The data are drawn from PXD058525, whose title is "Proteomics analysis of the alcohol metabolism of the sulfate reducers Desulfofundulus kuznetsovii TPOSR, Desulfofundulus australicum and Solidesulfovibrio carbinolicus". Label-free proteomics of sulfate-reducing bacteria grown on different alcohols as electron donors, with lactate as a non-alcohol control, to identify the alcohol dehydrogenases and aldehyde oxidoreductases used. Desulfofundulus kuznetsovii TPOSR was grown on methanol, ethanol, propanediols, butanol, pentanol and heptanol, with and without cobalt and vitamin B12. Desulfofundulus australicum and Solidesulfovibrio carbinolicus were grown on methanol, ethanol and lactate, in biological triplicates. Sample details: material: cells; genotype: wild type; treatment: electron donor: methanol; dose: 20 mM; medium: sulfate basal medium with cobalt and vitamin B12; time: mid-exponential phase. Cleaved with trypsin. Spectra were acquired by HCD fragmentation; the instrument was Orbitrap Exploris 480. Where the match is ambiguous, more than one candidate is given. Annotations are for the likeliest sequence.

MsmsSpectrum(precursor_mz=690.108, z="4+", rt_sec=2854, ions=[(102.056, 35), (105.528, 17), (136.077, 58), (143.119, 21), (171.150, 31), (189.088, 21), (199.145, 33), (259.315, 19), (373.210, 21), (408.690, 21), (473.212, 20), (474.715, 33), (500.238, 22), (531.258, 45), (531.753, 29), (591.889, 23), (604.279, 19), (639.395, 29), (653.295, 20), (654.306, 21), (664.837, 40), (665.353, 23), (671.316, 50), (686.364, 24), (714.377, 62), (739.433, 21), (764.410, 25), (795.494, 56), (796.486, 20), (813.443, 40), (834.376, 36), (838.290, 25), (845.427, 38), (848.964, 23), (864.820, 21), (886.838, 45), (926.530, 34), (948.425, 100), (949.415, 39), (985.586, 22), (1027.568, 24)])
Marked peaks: y5 at 639.395; y7 +GV at 795.494; y8 +M at 926.530; y9 +T at 1027.568; y12²⁺ +DDA at 664.837; y13²⁺ +V at 714.377; y15²⁺ +VV at 813.443; y16²⁺ +A at 848.964; b5 at 473.212; b7 +PT at 671.316; b8 +Y at 834.376; b9 +N at 948.425; b9²⁺ at 474.715; b10²⁺ +L at 531.258; b7-H2O at 653.295; b8-H2O²⁺ at 408.690; internal VV-CO at 171.150; internal VV at 199.145; imm. Y at 136.077
Leading candidate: RGDGSPTYNLAVVVDDATMGVTHIIR
Probability: 0.90
Next best: none
Chemical formula: C118H193N35O39S
Monoisotopic mass: 2756.3916 Da
Share of listed intensity explained: 58%
Bonds covered: 12 of 25
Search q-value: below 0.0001
From protein: Glutamate--tRNA ligase (gltX, A0A4P6HHH1)